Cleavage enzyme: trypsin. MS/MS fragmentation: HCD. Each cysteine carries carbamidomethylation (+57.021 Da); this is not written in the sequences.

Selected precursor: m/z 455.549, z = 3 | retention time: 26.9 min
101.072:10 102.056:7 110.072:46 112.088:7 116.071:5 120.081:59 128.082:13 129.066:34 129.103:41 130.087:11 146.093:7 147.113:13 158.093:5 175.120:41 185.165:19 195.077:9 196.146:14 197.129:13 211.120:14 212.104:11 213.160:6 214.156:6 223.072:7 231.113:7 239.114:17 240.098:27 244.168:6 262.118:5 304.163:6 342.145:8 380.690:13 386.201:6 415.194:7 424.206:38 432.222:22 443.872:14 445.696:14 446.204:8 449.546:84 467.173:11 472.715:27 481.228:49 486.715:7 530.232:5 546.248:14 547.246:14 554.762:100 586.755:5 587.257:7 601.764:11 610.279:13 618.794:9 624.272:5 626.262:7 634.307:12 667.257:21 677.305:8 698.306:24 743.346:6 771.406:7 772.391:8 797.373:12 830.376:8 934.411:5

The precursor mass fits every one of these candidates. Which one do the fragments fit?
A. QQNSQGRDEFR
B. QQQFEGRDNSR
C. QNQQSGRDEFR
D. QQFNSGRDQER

QQFNSGRDQER, candidate D.

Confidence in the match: 99%
Peak annotations: a1 101.072, imm(E) 102.056, imm(R-17) 112.088, imm(F) 120.081, y1-17 158.093, y1 175.120, b2-18 239.114, b2-17 240.098, int FN 262.118, y2 304.163, y6(2+) 380.690, y3-17 415.194, y7(2+) 424.206, y3 432.222, p-18(3+) 449.546, y8-17(2+) 472.715, y8(2+) 481.228, y9-17(2+) 546.248, y4 547.246, y9(2+) 554.762, b10-18(2+) 586.755, b5-18 587.257, y10-17(2+) 610.279, y10(2+) 618.794, y6-17 743.346, y7-17 830.376